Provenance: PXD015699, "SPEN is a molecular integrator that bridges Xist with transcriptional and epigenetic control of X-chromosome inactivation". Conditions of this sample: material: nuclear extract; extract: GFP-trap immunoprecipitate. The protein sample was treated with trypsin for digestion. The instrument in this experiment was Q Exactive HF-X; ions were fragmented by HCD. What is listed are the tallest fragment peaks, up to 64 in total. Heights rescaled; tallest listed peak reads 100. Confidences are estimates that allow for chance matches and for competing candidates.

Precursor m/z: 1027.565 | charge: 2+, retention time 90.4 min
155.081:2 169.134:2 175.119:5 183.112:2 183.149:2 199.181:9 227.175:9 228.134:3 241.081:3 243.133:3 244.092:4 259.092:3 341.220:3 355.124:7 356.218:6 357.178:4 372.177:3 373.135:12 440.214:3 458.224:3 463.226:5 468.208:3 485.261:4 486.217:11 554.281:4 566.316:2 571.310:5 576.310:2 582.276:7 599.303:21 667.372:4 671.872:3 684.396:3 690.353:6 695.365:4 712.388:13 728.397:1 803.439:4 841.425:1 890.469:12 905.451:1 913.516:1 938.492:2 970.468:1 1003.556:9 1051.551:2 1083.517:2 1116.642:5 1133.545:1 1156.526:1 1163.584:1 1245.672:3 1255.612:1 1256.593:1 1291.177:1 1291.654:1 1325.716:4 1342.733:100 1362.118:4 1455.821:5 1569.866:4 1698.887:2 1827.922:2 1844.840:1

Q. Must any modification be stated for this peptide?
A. No, none to report.

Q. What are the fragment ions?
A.
- 1342.733: y12
- 599.303: b5
- 712.388: b6
- 890.469: y8
- 373.135: EEN internal
- 486.217: IEEN internal
- 199.181: a2
- 227.175: b2
- 1003.556: y9
- 355.124: EEN-H2O internal
- 582.276: b5-NH3
- 356.218: b3
- 690.353: y6
- 571.310: a5
- 463.226: y4
- 1116.642: y10
- 175.119: y1
- 1455.821: y13
- 485.261: b4
- 1325.716: y12-NH3
- 1569.866: y14
- 695.365: b6-NH3
- 803.439: y7
- 244.092: EN internal
- 357.178: ENI internal
- 243.133: IE internal
- 259.092: EE internal
- 228.134: NI internal
- 372.177: IEE internal
- 1245.672: y11
- 341.220: LNL internal
- 671.872: y12++
- 241.081: EE-H2O internal
- 684.396: a6
- 576.310: y5
- 1698.887: y15
- 938.492: b8

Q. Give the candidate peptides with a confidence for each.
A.
  IIEENIPELLSLNLSSNR, probability 0.99